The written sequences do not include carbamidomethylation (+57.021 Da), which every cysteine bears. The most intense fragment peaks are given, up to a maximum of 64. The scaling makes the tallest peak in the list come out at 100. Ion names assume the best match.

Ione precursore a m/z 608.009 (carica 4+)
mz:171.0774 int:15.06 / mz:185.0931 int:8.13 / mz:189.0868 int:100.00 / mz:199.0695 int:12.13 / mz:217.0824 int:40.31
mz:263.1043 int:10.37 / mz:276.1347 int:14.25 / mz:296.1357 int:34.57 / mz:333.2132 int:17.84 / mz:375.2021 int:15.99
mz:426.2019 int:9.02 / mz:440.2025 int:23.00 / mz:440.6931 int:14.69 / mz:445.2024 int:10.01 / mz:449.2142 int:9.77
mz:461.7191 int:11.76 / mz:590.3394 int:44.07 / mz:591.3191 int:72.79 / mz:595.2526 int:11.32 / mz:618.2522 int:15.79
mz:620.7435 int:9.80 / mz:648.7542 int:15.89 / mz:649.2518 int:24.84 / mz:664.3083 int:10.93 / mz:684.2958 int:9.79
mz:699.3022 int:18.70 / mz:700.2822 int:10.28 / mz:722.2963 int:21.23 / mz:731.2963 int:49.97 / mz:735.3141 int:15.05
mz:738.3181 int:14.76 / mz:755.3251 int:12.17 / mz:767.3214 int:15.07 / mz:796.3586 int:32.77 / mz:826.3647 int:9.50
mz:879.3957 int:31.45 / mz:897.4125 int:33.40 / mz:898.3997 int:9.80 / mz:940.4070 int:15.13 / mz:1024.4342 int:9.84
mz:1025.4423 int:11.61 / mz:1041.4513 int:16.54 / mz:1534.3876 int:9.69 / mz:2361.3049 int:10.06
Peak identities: 755.3251 y6, 826.3647 y7, 940.4070 y8, 1041.4513 y9, 731.2963 y13^2+, 738.3181 y21^3+, 217.0824 b2, 796.3586 b8, 897.4125 b9, 449.2142 b9^2+, 263.1043 y2-17, 1024.4342 y9-17, 722.2963 y13-18^2+, 199.0695 b2-18, 664.3083 b7-18, 879.3957 b9-18, 440.2025 b9-18^2+, 440.6931 b9-17^2+, 189.0868 a2, 296.1357 int. GTH, 1025.4423 y9-17 isotope
Best match: DTGTHLGNTAGSEM(+15.99)TNAHHSNNF
Estimated confidence: 90%
Modifications: oxidation on M14 | Calculated mass: 2428.0098 Da | Matched intensity: 57% | Bond coverage: 8 of 22 | Organism: Ramazzottius varieornatus | Observed mass: 2428.007 Da | Cleavage: one end was not made by the enzyme

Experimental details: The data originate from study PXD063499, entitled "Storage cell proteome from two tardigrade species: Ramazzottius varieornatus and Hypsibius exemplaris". Species listed for the study: Ramazzottius varieornatus and Hypsibius exemplaris. Sample details: material: storage cells; treatment: starved 48 h. Proteins were digested with trypsin. Peptides were fragmented with HCD and the spectra were recorded on Orbitrap Exploris 480.